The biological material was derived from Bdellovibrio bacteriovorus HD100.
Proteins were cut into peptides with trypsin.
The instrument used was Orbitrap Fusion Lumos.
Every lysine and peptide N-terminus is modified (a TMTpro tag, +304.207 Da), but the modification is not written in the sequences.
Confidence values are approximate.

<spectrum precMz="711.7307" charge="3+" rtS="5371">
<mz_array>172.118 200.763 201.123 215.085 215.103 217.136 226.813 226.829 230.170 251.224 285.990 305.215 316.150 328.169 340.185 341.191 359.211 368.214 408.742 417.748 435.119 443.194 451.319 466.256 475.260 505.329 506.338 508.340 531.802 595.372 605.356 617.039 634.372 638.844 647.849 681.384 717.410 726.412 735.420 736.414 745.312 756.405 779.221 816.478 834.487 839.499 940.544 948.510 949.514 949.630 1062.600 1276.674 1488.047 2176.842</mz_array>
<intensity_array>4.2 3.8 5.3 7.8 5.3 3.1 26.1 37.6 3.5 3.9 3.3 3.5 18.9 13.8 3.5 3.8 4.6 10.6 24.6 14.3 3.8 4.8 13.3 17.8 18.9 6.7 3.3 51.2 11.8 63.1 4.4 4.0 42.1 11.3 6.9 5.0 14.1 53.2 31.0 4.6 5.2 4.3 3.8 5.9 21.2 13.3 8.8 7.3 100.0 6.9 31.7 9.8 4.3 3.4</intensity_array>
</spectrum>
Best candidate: SIETVDLMTLMSGK [moderate] / SLETVDLMTLMSGK [very low]
I/L variants: identical fragment masses.
Measured neutral mass: 2132.170 Da
Identified fragments under the best match: 451.319 -> y1 +K, 508.340 -> y2 +G, 595.372 -> y3 +S, 726.412 -> y4 +M, 839.499 -> y5 +L, 940.544 -> y6 +T, 505.329 -> b2 +SI, 634.372 -> b3 +E, 735.420 -> b4 +T, 834.487 -> b5 +V, 949.514 -> b6 +D, 1062.600 -> b7 +L, 717.410 -> b4-18, 816.478 -> b5-18, 1276.674 -> b9-18, 201.123 -> int(TV), 215.103 -> int(VD), 316.150 -> int(TVD), 305.215 -> cleaved tag